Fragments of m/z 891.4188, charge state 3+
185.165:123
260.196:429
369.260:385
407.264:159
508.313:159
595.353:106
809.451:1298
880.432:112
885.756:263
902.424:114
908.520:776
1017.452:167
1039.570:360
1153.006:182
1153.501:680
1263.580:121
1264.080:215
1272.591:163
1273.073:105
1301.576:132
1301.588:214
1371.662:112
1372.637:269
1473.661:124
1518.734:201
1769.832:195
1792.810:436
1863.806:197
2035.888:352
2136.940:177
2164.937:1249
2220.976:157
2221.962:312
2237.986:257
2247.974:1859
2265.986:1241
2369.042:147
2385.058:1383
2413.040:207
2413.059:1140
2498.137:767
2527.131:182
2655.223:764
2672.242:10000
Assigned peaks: none made
Shortlist: not identified
Neutral mass: 2671.235 Da

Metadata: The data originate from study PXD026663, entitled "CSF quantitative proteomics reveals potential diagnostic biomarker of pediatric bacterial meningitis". The sample was taken from Homo sapiens. The sample: material: cerebrospinal fluid. The protein sample was treated with trypsin for digestion. The data come from Q Exactive. The software merged each recognised isotope cluster into one peak at charge 1.